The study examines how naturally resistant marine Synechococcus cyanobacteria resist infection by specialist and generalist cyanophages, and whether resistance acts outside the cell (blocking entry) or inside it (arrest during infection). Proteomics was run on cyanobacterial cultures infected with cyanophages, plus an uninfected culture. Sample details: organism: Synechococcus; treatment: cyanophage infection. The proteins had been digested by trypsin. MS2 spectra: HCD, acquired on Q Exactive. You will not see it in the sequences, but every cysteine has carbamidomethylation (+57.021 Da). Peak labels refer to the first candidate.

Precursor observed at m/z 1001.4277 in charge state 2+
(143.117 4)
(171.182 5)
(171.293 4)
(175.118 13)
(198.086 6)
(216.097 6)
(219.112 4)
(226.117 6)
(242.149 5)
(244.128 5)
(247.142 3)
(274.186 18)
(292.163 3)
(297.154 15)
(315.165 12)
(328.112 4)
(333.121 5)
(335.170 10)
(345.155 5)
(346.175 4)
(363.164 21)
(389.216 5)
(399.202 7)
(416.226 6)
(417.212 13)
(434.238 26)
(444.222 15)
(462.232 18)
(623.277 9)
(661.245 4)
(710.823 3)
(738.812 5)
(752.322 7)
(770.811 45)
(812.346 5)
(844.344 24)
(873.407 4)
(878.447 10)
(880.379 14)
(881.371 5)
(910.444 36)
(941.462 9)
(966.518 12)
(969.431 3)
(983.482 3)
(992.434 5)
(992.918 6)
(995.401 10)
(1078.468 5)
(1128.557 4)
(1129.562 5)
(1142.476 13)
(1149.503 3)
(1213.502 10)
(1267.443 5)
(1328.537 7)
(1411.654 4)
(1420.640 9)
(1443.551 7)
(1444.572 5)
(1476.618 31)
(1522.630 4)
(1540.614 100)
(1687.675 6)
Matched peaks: 175.118 y1 +R, 274.186 y2 +V, 389.216 y3 +D, 623.277 y5 +SM(ox), 752.322 y6 +E, 880.379 y7 +Q, 995.401 y8 +D, 1142.476 y9 +F, 1213.502 y10 +A, 1328.537 y11 +D, 1443.551 y12 +D, 1540.614 y13 +P, 770.811 y13(2+), 1687.675 y14 +F, 844.344 y14(2+), 244.128 b3 +VGS, 315.165 b4 +A, 462.232 b5 +F, 1078.468 y9-CH4SO, 1476.618 y13-CH4SO, 738.812 y13-CH4SO(2+), 812.346 y14-CH4SO(2+), 226.117 b3-H2O, 297.154 b4-H2O, 444.222 b5-H2O, 434.238 a5, 969.431 p-CH4SO(2+), 992.918 p-NH3(2+), 198.086 internal GSA-H2O, 216.097 internal GSA, 219.112 internal AF, 328.112 internal PDD, 363.164 internal GSAF, 661.245 internal PDDAFD
Sequence: VGSAFPDDAFDQESM(ox)DVR
Assignment confidence: 0.99
Chemical formula: C84H124N22O33S; Error: -0.7 ppm; Explained intensity: 71%; Cleavages seen: 14 of 17; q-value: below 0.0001; Stretches of unproven order: V1-S3, S14-M15